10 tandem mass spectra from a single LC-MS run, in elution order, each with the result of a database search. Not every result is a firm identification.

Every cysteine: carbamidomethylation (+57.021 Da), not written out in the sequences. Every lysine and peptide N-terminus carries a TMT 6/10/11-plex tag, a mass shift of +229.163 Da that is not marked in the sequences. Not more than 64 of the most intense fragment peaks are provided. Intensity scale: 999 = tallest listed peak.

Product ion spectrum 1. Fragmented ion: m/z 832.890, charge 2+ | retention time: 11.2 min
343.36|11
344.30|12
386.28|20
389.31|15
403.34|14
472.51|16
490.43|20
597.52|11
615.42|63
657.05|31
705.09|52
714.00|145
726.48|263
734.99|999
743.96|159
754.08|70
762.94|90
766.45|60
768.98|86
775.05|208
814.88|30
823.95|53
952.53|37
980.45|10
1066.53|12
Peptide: RSS[Phospho]RSS[Phospho]PELTR, speculative, 30%; RS[Phospho]SRSS[Phospho]PELTR, speculative, 30%; RSSRS[Phospho]S[Phospho]PELTR, speculative, 20%
Observed mass: 1663.765 Da
Annotated peaks (top candidate): 389.31 -> y(3), 615.42 -> y(5), 823.95 -> parent-H2O^2+, 952.53 -> b(6)-H3PO4

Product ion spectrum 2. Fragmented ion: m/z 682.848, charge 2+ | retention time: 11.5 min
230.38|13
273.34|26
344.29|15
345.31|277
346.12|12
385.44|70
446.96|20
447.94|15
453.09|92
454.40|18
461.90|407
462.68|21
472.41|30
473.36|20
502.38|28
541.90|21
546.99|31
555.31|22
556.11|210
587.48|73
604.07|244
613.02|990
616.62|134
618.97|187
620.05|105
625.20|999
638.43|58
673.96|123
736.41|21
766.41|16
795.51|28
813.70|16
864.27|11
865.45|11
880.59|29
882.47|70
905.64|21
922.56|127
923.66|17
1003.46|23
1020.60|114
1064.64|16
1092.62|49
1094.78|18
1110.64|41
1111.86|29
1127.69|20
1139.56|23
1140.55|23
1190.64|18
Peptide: DQRPSS[Phospho]PIR, fair, 80%; DQRPS[Phospho]SPIR, speculative, 20%
Protein match: Zinc finger CCCH domain-containing protein 13 (ZC3H13, Q5T200)
Organism: Homo sapiens
Observed mass: 1363.681 Da
Annotated peaks (top candidate): 345.31 -> b(1), 385.44 -> y(3), 446.96 -> y(7)^2+, 454.40 -> y(4)-H3PO4, 461.90 -> y(8)-H3PO4^2+, 546.99 -> b(8)-H3PO4^2+, 638.43 -> y(6)-H3PO4, 673.96 -> parent-H2O^2+, 736.41 -> y(6), 795.51 -> b(5)-H2O, 882.47 -> b(6)-H3PO4, 922.56 -> y(8)-H3PO4, 923.66 -> y(8)-H3PO4 M+1, 1003.46 -> y(8)-NH3, 1020.60 -> y(8), 1092.62 -> b(8)-H3PO4, 1190.64 -> b(8)

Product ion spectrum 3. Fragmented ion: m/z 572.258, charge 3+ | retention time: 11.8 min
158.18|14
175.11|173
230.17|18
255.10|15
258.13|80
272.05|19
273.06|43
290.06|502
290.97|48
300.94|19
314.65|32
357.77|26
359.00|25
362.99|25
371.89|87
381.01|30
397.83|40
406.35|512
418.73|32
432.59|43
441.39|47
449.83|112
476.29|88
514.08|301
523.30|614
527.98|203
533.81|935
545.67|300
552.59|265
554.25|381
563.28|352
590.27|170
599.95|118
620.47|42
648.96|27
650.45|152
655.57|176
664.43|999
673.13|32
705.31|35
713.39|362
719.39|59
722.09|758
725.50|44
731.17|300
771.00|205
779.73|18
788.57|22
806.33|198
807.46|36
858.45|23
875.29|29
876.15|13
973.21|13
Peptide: ERLNS[Phospho]SENGEDR, good, 90%; ERLNSS[Phospho]ENGEDR, speculative, 10%
Theoretical neutral mass: 1713.7522 Da
Bond coverage: 10 of 11
Protein match: Arginine/serine-rich coiled-coil protein 2 (RSRC2, Q7L4I2)
Organism: Homo sapiens
Observed mass: 1713.752 Da
Residues the ladder does not order: E1-R2
Annotated peaks (top candidate): 175.11 -> y(1), 258.13 -> b(2)^2+, 273.06 -> y(2)-NH3, 290.06 -> y(2), 314.65 -> b(3)^2+, 371.89 -> b(4)^2+, 406.35 -> b(5)-H3PO4^2+, 449.83 -> b(6)-H3PO4^2+, 476.29 -> y(4), 554.25 -> b(7)-H2O^2+, 563.28 -> b(7)^2+, 590.27 -> y(5), 599.95 -> b(9)-H3PO4^2+, 620.47 -> b(8)^2+, 648.96 -> b(9)^2+, 664.43 -> b(10)-H3PO4^2+, 713.39 -> b(10)^2+, 719.39 -> y(6), 722.09 -> b(11)-H3PO4^2+, 725.50 -> b(4)-NH3, 771.00 -> b(11)^2+, 806.33 -> y(7), 807.46 -> y(7) M+1, 875.29 -> y(8)-H3PO4, 876.15 -> y(8)-H3PO4 M+1

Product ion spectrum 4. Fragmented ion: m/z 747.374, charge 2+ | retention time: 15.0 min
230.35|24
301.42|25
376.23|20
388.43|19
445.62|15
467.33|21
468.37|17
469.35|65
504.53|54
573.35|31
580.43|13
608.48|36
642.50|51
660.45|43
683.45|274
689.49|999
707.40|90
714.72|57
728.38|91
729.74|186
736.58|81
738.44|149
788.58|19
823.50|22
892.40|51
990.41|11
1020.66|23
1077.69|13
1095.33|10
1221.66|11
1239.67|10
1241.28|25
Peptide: ASGYQSS[Phospho]QK, good, 95%
Theoretical neutral mass: 1492.7329 Da
Bond coverage: 6 of 8
Protein match: Hepatoma-derived growth factor (HDGF, P51858)
Organism: Homo sapiens
Observed mass: 1492.733 Da
Residues the ladder does not order: G3-Y4, Q8-K9
Annotated peaks: 301.42 -> b(1), 388.43 -> b(2), 504.53 -> y(2), 608.48 -> b(4), 660.45 -> y(4)-H3PO4, 736.58 -> b(5), 738.44 -> parent-H2O^2+, 788.58 -> y(5)-H3PO4, 823.50 -> b(6), 1020.66 -> b(8)-H3PO4

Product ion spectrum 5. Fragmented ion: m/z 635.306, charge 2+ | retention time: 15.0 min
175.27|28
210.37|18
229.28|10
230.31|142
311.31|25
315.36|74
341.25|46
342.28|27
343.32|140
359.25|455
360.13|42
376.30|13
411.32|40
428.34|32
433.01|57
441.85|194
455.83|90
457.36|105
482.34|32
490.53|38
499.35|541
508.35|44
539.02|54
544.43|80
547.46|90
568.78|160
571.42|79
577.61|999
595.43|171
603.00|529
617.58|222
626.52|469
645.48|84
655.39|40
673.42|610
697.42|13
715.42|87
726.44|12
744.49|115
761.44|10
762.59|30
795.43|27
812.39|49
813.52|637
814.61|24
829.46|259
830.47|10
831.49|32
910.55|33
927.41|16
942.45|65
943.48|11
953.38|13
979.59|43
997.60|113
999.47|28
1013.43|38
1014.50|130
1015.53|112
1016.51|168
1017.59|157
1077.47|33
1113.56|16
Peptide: LNSEAS[Phospho]PSR, good, 95%
Theoretical neutral mass: 1268.5965 Da
Bond coverage: 7 of 8
Protein match: Chromatin assembly factor 1 subunit A (CHAF1A, Q13111)
Organism: Homo sapiens
Observed mass: 1268.597 Da
Residues the ladder does not order: P7-S8
Annotated peaks: 175.27 -> y(1), 315.36 -> a(1), 341.25 -> y(3)-H2O, 343.32 -> b(1), 359.25 -> y(3), 360.13 -> y(3) M+1, 428.34 -> y(4)-H3PO4, 457.36 -> b(2), 499.35 -> y(5)-H3PO4, 508.35 -> y(4)-H2O, 544.43 -> b(3), 626.52 -> parent-H2O^2+, 645.48 -> a(4), 655.39 -> b(4)-H2O, 673.42 -> b(4), 715.42 -> y(7)-H3PO4, 726.44 -> b(5)-H2O, 744.49 -> b(5), 795.43 -> y(7)-H2O, 813.52 -> b(6)-H3PO4 or y(7), 829.46 -> y(8)-H3PO4, 830.47 -> y(8)-H3PO4 M+1, 910.55 -> b(7)-H3PO4, 997.60 -> b(8)-H3PO4, 1077.47 -> b(8)-H2O

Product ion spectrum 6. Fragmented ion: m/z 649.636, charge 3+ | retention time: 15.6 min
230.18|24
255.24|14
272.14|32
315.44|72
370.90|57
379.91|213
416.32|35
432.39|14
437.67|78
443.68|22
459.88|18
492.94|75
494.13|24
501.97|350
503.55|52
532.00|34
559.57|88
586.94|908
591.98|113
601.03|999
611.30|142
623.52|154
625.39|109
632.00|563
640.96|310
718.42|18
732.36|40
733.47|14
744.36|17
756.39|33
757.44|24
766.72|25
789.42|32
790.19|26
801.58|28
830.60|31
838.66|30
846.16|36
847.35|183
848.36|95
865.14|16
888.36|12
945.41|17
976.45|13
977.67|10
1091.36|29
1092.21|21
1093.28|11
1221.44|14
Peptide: SVSCS[Phospho]DEDEKPR, tentative, 60%; SVS[Phospho]CSDEDEKPR, speculative, 35%
Protein match: BRCA2-interacting transcriptional repressor EMSY (EMSY, Q7Z589)
Organism: Homo sapiens
Observed mass: 1945.886 Da
Annotated peaks (top candidate): 272.14 -> y(2), 315.44 -> y(3)^2+, 379.91 -> y(4)^2+, 416.32 -> b(2), 492.94 -> y(6)-H2O^2+, 501.97 -> y(6)^2+, 503.55 -> b(3), 559.57 -> y(7)^2+, 732.36 -> b(5)-H3PO4, 733.47 -> b(5)-H3PO4 M+1, 789.42 -> b(10)-H3PO4^2+, 847.35 -> b(6)-H3PO4, 848.36 -> b(6)-H3PO4 M+1, 945.41 -> b(6), 976.45 -> b(7)-H3PO4, 1091.36 -> b(8)-H3PO4, 1092.21 -> b(8)-H3PO4 M+1

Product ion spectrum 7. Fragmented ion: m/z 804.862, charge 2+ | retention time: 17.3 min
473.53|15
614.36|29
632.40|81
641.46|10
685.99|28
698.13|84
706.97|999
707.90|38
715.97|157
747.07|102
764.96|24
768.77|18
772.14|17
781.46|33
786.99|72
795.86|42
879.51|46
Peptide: SRS[Phospho]VAS[Phospho]PSCLR, tentative, 55%; S[Phospho]RSVAS[Phospho]PSCLR, speculative, 30%
Protein match: Transcription regulator protein BACH2 (BACH2, Q9BYV9)
Organism: Homo sapiens
Observed mass: 1607.709 Da
Annotated peaks (top candidate): 614.36 -> y(5)-H2O, 632.40 -> y(5), 641.46 -> b(4)-H3PO4, 781.46 -> y(6)-H2O, 795.86 -> parent-H2O^2+, 879.51 -> b(6)-H3PO4

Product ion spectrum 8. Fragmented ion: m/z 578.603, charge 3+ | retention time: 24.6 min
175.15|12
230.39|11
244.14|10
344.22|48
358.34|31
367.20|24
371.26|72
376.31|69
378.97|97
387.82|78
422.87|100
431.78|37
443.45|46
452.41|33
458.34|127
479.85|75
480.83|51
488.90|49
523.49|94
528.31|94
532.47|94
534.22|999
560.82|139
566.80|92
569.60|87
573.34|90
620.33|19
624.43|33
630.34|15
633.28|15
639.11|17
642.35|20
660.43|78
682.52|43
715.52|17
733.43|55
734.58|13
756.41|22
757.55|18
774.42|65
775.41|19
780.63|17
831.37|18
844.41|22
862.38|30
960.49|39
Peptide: FSS[Phospho]SIENSDSPVR, tentative, 40%; FSSS[Phospho]IENSDSPVR, speculative, 35%; FS[Phospho]SSIENSDSPVR, speculative, 25%
Protein match: Supervillin (SVIL, O95425)
Organism: Homo sapiens
Observed mass: 1732.787 Da
Annotated peaks (top candidate): 175.15 -> y(1), 371.26 -> y(3), 378.97 -> y(7)-H2O^2+, 387.82 -> y(7)^2+, 431.78 -> b(6)-H3PO4^2+, 452.41 -> y(8)^2+, 458.34 -> y(4), 488.90 -> b(7)-H3PO4^2+, 532.47 -> b(8)-H3PO4^2+, 573.34 -> y(5), 620.33 -> b(4)-H3PO4, 642.35 -> y(6)-H2O, 660.43 -> y(6), 733.43 -> b(5)-H3PO4, 734.58 -> b(5)-H3PO4 M+1, 756.41 -> y(7)-H2O, 774.42 -> y(7), 775.41 -> y(7) M+1, 960.49 -> b(6)

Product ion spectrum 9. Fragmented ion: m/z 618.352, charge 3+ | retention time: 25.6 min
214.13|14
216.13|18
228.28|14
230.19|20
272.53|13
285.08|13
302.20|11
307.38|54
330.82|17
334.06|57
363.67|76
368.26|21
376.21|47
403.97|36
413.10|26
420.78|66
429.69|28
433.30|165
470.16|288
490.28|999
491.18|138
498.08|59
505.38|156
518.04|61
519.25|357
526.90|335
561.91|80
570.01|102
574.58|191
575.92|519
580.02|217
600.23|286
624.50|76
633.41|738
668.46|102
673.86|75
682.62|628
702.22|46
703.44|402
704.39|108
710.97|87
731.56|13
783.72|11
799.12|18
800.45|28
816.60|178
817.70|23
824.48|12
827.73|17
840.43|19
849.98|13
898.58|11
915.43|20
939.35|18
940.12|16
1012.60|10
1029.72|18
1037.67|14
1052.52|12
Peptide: RASS[Phospho]LNVLNVGGK, tentative, 50%; RAS[Phospho]SLNVLNVGGK, tentative, 45%
Observed mass: 1852.034 Da
Annotated peaks (top candidate): 307.38 -> b(4)-H3PO4^2+, 363.67 -> b(5)-H3PO4^2+, 376.21 -> y(1), 420.78 -> b(6)-H3PO4^2+, 433.30 -> y(2), 470.16 -> b(6)^2+ or b(7)-H3PO4^2+, 490.28 -> y(3), 491.18 -> y(3) M+1, 519.25 -> b(7)^2+, 526.90 -> b(8)-H3PO4^2+, 575.92 -> b(8)^2+, 682.62 -> b(10)^2+, 703.44 -> y(5), 704.39 -> y(5) M+1, 710.97 -> b(11)^2+, 816.60 -> y(6), 817.70 -> y(6) M+1

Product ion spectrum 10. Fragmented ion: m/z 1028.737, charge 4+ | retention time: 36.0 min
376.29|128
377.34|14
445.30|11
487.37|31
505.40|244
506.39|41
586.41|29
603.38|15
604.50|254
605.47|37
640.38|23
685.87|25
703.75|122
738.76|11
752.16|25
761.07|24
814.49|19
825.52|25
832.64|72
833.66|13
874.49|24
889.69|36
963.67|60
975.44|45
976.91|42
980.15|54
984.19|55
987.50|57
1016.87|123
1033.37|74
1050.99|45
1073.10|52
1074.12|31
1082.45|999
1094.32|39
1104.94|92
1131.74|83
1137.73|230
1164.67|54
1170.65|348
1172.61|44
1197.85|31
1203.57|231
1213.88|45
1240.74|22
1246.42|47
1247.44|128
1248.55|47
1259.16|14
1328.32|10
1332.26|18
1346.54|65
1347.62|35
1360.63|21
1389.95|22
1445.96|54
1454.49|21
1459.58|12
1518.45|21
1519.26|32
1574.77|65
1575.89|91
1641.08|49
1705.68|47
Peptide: SGAGS[Phospho]S[Phospho]PETKEQNSALPTSSQDEELMEVVEK, fair, 65%; SGAGSS[Phospho]PET[Phospho]KEQNSALPTSSQDEELMEVVEK, speculative, 10%; SGAGSS[Phospho]PETKEQNS[Phospho]ALPTSSQDEELMEVVEK, speculative, 5%; S[Phospho]GAGSS[Phospho]PETKEQNSALPTSSQDEELMEVVEK, speculative, 5%
Protein match: Serine/arginine repetitive matrix protein 2 (SRRM2, Q9UQ35)
Organism: Homo sapiens
Observed mass: 4110.919 Da
Annotated peaks (top candidate): 376.29 -> y(1), 377.34 -> y(1) M+1, 445.30 -> b(3), 487.37 -> y(2)-H2O, 505.40 -> y(2), 506.39 -> y(2) M+1, 586.41 -> y(3)-H2O, 604.50 -> y(3), 605.47 -> y(3) M+1, 703.75 -> y(4), 761.07 -> b(10)^2+, 825.52 -> b(11)^2+, 832.64 -> y(5), 833.66 -> y(5) M+1, 889.69 -> b(12)^2+, 963.67 -> y(6), 976.91 -> b(15)-H3PO4^2+, 1016.87 -> b(15)-H2O^2+ or b(15)-NH3^2+, 1033.37 -> b(16)-H3PO4^2+, 1073.10 -> b(16)-H2O^2+, 1082.45 -> b(16)^2+, 1170.65 -> b(28)^3+ or b(29)-H3PO4^3+, 1389.95 -> b(22)^2+, 1454.49 -> b(23)^2+, 1641.08 -> b(26)^2+

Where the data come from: Species: Homo sapiens. The sample: strain: ALL-5 primary acute lymphoblastic leukemia cells; material: cells (G1 phase, elutriated); health: acute lymphoblastic leukemia; medium: Iscove's Modified Dulbecco's Medium with supplements; extract: phosphopeptide enriched (TiO2 and Fe-NTA). Enzymatic digestion was performed using trypsin. MS instrument: Orbitrap Fusion Lumos. Fragment masses are of low resolution, good to about 0.5 m/z.